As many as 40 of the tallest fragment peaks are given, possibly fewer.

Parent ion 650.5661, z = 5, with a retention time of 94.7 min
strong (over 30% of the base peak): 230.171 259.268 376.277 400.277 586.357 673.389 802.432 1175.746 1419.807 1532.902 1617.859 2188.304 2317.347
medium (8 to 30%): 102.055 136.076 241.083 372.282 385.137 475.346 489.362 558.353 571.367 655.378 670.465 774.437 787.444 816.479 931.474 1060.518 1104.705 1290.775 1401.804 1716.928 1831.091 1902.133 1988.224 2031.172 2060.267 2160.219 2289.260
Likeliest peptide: (tmt)-GLWSEEEEAK(tmt)VIEDAK(tmt)EEIK(tmt) (near certain)
Precursor error: -1.8 ppm; Explained intensity: 61%; Bonds covered: 15 of 19; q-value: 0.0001; From protein: Pyruvate dehydrogenase E1 component subunit alpha (pdhA, P21881); Position in protein: 310-329; Species: Bacillus subtilis; Order not shown by the fragments: G1-L2, A9-K10, K16-E18
Assignments: y1 376.277; y2 489.362; y5 1104.705; y6 1175.746; y7 1290.775; y8 1419.807; y9 1532.902; y12 2060.267; b2 400.277; b3 586.357; b4 673.389; b5 802.432; b6 931.474; b7 1060.518; b10 1617.859; b11 1716.928; y8-H2O 1401.804; b4-H2O 655.378; a2 372.282; a5 774.437; immonium E 102.055; cleaved tag 230.171

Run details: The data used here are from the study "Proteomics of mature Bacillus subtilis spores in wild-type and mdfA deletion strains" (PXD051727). Species of origin: Bacillus subtilis PY79. Cleavage enzyme: trypsin. Spectrometer: Orbitrap Fusion.